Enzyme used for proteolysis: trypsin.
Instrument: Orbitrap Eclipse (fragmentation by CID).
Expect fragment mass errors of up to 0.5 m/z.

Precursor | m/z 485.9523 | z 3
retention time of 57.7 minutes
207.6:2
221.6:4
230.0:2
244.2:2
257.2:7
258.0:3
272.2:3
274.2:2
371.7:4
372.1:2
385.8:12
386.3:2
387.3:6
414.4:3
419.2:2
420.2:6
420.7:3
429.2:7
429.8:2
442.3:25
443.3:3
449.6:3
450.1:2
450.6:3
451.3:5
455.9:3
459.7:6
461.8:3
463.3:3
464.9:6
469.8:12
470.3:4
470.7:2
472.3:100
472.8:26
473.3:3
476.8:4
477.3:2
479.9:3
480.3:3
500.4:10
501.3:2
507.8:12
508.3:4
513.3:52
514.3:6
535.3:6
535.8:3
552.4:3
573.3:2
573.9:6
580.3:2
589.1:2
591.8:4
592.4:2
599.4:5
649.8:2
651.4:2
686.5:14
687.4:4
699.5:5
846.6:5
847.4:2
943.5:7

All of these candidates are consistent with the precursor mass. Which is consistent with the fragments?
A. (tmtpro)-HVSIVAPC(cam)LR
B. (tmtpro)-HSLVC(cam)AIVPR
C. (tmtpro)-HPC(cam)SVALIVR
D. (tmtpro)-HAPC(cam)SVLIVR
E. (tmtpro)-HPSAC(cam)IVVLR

Option D: (tmtpro)-HAPC(cam)SVLIVR. The matched b and y ions number 7 for A, 7 for B, 11 for C, 17 for D and 8 for E.

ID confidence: 0.99
Peak labels:
274.2,y2
385.8,b4 2+
387.3,y3
429.2,b5 2+
442.3,b1
443.3,b1 13C
469.8,b6-H2O 2+
472.3,y8 2+
500.4,y4
501.3,y4 13C
507.8,y9 2+
513.3,b2
514.3,b2 13C
535.3,b7 2+
599.4,y5
686.5,y6
687.4,y6 13C
846.6,y7
847.4,y7 13C
943.5,y8